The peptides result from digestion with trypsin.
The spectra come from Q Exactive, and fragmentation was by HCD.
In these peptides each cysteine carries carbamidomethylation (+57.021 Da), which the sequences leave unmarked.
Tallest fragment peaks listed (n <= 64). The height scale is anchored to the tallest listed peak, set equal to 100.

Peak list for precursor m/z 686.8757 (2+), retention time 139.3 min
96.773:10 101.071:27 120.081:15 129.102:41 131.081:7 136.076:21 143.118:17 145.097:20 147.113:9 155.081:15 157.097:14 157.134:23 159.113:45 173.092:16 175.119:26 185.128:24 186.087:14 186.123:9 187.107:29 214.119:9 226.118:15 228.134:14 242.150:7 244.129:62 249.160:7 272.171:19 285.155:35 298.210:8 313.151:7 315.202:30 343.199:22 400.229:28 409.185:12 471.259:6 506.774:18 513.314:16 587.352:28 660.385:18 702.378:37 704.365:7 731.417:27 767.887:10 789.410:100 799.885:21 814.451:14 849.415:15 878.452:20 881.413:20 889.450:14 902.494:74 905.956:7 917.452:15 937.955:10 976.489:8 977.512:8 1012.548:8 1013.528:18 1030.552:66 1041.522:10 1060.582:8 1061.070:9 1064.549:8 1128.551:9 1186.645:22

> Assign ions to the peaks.
| m/z | ion |
|---|---|
| 175.119 | y1 +R |
| 587.352 | y5 |
| 702.378 | y6 +N(+0.98) |
| 789.410 | y7 +S |
| 902.494 | y8 +L |
| 1030.552 | y9 +Q |
| 1186.645 | y11 +GV |
| 187.107 | b2 +SV |
| 244.129 | b3 +G |
| 343.199 | b4 +V |
| 471.259 | b5 +Q |
| 1012.548 | y9-H2O |
| 1013.528 | y9-NH3 |
| 506.774 | y9-H2O^2 |
| 226.118 | b3-H2O |
| 159.113 | a2 |
| 315.202 | a4 |
| 129.102 | internal VG-CO |
| 157.097 | internal VG |
| 228.134 | internal VQ |
| 242.150 | internal QL |
| 285.155 | internal GVQ |
| 101.071 | immonium Q |

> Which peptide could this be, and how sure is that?
SVGVQLSN(+0.98)GELIR
Assignment confidence: firm

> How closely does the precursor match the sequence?
A theoretical m/z of 686.8752 puts the error at +0.8 ppm.

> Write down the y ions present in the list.
y1, y5, y6, y7, y8, y9 and y11.

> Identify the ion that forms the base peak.
m/z 789.410 is labelled y7, which refers to the last 7 residues (SNGELIR), charge 1+.